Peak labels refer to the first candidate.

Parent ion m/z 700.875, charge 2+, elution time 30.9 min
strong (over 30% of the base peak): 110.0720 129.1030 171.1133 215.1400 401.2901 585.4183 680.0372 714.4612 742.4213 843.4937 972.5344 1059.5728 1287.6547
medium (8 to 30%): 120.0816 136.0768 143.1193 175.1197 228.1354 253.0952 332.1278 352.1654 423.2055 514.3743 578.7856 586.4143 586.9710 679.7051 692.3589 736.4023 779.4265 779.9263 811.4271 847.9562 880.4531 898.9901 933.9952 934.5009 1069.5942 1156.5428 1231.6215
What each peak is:
  401.2901 y3
  514.3743 y4
  585.4183 y5
  714.4612 y6
  843.4937 y7
  972.5344 y8
  1059.5728 y9
  1287.6547 y12
  171.1133 b2
  228.1354 b3
  1156.5428 b11
  578.7856 b11^2
  143.1193 a2
  692.3589 precursor-17^2
Top hit: IGGNSEEEAIRIL [confident]
Formula: C59H101N17O22
Share of listed intensity explained: 43%
Backbone bonds with an ion: 11 of 12
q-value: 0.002
From protein: Succinyl-CoA synthetase subunit beta (GFC01_12890, A0A6N7ISM7)
Protein positions: 359-371

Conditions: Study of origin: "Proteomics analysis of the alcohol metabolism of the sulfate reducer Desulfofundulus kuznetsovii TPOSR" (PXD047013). Species of origin: Desulfofundulus sp. TPOSR. Experimental condition: strain: TPOSR (DSM 110707); genome: GCF_011393055.1; material: cells; treatment: methanol (20 mM) as electron donor; time: mid-exponential phase. Protease: trypsin. Acquisition: HCD on Orbitrap Exploris 480.